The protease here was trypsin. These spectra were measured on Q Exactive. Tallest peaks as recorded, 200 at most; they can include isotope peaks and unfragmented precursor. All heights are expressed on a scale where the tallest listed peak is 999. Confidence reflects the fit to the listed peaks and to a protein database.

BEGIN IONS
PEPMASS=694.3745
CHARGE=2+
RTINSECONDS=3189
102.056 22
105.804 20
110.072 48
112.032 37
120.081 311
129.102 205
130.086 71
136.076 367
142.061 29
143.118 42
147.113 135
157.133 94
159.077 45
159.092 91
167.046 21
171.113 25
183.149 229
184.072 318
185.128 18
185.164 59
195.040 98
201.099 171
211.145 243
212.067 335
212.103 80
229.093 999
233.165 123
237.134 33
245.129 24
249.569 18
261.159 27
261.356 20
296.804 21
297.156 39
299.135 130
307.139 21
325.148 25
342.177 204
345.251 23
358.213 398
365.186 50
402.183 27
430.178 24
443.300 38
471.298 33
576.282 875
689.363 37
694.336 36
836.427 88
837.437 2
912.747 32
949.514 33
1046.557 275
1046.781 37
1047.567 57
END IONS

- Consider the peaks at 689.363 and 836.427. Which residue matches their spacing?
  The distance between the peaks is 147.064, which fits the residue mass of phenylalanine (F), 147.068.

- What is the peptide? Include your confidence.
  * NNIPIFIPNSMK | firm, 99%

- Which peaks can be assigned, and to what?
  imm. F = 120.08 | y1-H2O = 129.10 | y1-NH3 = 130.09 | y1 = 147.11 | internal IP-CO = 183.15 | a2 = 201.10 | internal IP = 211.15 | b2-NH3 = 212.07 | internal PN = 212.10 | b2 = 229.09 | internal IF-CO = 233.17 | internal IF = 261.16 | internal PNS = 299.14 | b3-NH3 = 325.15 | b3 = 342.18 | internal PIF = 358.21 | y3 = 365.19 | internal PNSM = 430.18 | internal IPIF = 471.30 | y5 = 576.28 | y6 = 689.36 | y7 = 836.43 | y7 13C = 837.44 | y8 = 949.51 | y9 = 1046.56 | y9 13C = 1047.57